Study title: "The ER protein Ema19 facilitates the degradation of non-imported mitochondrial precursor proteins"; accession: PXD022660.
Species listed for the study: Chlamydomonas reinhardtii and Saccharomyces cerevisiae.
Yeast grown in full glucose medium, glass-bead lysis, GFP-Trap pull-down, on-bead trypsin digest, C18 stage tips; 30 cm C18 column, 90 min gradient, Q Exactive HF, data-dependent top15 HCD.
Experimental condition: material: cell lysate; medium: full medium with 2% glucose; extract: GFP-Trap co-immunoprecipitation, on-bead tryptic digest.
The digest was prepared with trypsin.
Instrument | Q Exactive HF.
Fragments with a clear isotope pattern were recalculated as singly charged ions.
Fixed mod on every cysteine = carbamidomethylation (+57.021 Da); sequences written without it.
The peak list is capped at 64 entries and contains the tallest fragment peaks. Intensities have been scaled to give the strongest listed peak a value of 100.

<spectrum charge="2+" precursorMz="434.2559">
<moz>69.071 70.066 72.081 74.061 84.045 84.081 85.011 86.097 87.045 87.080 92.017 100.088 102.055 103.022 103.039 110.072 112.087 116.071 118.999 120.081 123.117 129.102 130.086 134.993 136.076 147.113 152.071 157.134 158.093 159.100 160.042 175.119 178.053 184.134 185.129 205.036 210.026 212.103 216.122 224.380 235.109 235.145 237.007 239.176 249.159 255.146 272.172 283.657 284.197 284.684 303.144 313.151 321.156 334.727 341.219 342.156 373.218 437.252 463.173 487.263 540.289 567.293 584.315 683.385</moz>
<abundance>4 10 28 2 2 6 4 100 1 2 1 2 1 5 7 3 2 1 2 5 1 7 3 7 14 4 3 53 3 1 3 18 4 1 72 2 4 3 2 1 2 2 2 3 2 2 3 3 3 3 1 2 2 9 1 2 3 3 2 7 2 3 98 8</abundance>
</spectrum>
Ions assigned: immonium L/I at 86.097 | y5 at 584.315 | b2 at 185.129 | a2 at 157.134 | immonium V at 72.081 | y1 at 175.119 | immonium P at 70.066 | y6 at 683.385 | y4 at 487.263 | int PN at 212.103 | y1-NH3 at 158.093 | y2 at 272.172 | y5-NH3 at 567.293 | y3 at 373.218 | y5-H2O++ at 283.657 | b3 at 284.197 | immonium R-NH3 at 112.087 | y2-NH3 at 255.146 | immonium T at 74.061 | int PNT at 313.151
Candidates:
1. ALVPNTPR: very high, 99%
Modified residues: none | Formula: C38H66N12O11 | Mass error: -0.2 ppm | Matched intensity: 76% | Source protein: eIF-2-alpha kinase activator GCN1 (GCN1, P33892) | Species: Saccharomyces cerevisiae | Order not shown by the fragments: A1-L2